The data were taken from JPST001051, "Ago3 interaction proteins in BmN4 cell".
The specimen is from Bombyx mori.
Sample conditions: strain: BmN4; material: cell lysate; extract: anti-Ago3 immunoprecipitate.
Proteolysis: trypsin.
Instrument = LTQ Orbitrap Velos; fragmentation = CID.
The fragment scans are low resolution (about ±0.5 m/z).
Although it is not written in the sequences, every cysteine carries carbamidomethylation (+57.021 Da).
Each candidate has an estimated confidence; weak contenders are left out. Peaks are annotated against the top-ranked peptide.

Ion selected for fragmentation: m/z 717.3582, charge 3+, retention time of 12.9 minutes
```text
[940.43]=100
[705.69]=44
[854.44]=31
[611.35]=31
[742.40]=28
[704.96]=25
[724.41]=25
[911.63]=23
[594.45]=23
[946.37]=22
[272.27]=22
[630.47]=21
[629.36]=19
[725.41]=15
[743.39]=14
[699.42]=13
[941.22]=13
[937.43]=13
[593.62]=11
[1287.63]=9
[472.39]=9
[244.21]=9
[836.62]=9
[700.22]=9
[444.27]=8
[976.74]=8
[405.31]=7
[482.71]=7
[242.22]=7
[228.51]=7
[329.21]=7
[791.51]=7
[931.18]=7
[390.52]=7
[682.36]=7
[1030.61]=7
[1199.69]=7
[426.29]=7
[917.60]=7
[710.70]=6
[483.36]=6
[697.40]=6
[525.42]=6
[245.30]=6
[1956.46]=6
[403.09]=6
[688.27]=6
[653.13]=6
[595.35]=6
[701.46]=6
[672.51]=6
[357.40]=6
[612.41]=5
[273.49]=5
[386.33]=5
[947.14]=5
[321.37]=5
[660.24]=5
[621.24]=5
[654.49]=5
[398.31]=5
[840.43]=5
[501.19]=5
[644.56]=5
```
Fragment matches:
mz,ion
242.22,y2-18
244.21,a3
272.27,b3
329.21,b4
426.29,b5-18
444.27,b5
483.36,b6-18
501.19,b6
629.36,b7
660.24,y18(3+)
704.96,y12(2+)
724.41,b8-18
742.40,b8
743.39,b8 13C
854.44,y15(2+)
911.63,y16(2+)
931.18,y17-18(2+)
940.43,y17(2+)
946.37,b18(2+)
Likeliest peptide: DGVGDGQIPYVHSHEVAEIK
Confidence in the match: 90%
Modifications: none; Intensity explained: 47%; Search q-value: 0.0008; Protein match: Piwi-like protein Siwi (Siwi, A8D8P8); Protein positions: 740-759; Observed mass: 2149.053 Da